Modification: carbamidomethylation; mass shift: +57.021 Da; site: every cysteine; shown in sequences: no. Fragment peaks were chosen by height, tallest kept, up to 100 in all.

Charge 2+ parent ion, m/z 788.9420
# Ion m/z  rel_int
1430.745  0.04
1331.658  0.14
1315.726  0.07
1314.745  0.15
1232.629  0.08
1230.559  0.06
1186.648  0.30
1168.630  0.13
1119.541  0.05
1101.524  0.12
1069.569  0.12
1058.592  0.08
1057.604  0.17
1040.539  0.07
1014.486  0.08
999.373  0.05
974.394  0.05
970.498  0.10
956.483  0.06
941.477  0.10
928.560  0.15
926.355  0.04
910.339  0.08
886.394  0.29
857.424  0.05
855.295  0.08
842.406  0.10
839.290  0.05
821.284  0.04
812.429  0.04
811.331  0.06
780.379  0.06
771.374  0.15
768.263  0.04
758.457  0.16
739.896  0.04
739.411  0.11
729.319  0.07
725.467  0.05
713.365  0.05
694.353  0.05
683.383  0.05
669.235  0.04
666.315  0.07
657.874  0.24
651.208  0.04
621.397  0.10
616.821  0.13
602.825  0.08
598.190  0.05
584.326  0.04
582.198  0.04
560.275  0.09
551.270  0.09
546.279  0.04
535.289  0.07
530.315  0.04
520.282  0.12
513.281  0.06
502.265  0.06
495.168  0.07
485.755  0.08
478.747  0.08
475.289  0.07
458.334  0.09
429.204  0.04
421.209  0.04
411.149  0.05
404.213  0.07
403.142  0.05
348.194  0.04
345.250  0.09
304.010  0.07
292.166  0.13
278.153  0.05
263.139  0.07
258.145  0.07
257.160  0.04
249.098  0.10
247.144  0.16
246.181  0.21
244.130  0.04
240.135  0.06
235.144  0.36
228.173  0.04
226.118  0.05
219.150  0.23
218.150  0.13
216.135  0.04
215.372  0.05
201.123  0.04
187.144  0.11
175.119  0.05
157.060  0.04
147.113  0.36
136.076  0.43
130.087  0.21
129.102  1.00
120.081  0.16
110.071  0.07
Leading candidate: VYKEEGIHYLVVK (prob. 0.99)
Formula: C75H117N17O20; Calculated monoisotopic mass: 1575.8661 Da; Share of listed intensity explained: 54%; Backbone bonds with an ion: 11 of 12; Protein match: anthranilate synthase (trpE_2, A0AAI8MLN8); Protein positions: 60-72; Taxon: Helicobacter cinaedi; Stretches of unproven order: G6-I7
Annotation: immonium H 110.071, y1-18 129.102, y1-17 130.087, immonium Y 136.076, y1 147.113, a2 235.144, int. KE-18 240.135, y2 246.181, int. KE 258.145, b2 263.139, int. YK 292.166, y3 345.250, int. YKE 421.209, y4 458.334, int. YLVV 475.289, b8^2 478.747, b4-18 502.265, int. HYLV 513.281, b4 520.282, b9-18^2 551.270, b9^2 560.275, b10^2 616.821, y5 621.397, y11^2 657.874, y12^2 739.411, y6 758.457, y8 928.560, b8 956.483, y9 1057.604, b9 1119.541, y10-18 1168.630, y10 1186.648, b10 1232.629, y11 1314.745

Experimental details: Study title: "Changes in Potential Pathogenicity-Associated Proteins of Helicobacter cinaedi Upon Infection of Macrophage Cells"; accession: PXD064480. The sample material stems from Helicobacter cinaedi CCUG 18818 = ATCC BAA-847. Conditions of this sample: strain: ATCC BAA-847. Protease for the digest: trypsin. Spectra from Q Exactive HF.